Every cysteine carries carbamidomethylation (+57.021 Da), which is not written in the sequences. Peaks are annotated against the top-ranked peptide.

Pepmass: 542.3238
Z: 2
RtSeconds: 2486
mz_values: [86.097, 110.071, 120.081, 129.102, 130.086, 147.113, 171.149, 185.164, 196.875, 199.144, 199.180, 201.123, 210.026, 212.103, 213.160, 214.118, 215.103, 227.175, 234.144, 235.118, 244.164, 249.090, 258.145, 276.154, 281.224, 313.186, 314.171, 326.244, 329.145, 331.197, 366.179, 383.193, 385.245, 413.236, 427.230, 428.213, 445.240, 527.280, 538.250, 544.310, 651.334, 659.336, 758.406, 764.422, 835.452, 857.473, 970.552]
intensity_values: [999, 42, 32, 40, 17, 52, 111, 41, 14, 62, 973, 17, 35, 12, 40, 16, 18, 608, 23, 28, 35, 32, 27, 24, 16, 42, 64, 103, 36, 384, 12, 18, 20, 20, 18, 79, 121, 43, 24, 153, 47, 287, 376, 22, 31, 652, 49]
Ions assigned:
  147.113 y1
  234.144 y2
  331.197 y3
  445.240 y4
  544.310 y5
  659.336 y6
  758.406 y7
  857.473 y8
  970.552 y9
  227.175 b2
  326.244 b3
  129.102 y1-H2O
  130.086 y1-NH3
  313.186 y3-H2O
  314.171 y3-NH3
  427.230 y4-H2O
  428.213 y4-NH3
  527.280 y5-NH3
  199.180 a2
  171.149 int. VV-CO
  185.164 int. IV-CO
  199.144 int. VV
  212.103 int. NP
  213.160 int. IV
  214.118 int. VN
  215.103 int. VD
  329.145 int. DVN
  413.236 int. VVDV
  86.097 imm(L/I)
Matches:
#1 IIVVDVNPSK (confidence 99%)
Mass error: -0.5 ppm
Explained intensity: 92%
Cleavages seen: 9 of 9
Species: Sordaria macrospora
Stretches of unproven order: none
Probable co-eluting peptide: M[Oxidation]TAILFDEK [z=2] - b2 249.090, y2 276.154, y4 538.250, y5 651.334, y6 764.422, y7 835.452

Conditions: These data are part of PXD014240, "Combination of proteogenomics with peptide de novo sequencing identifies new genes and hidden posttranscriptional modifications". Origin (species): Sordaria macrospora. Conditions of this sample: strain: R19027 (wild type); genotype: wild type; genome: PRJNA391581; material: mycelium; time: 7 days; medium: BMM liquid medium; method: trypsin digestion, pH 8. Cleaved with trypsin.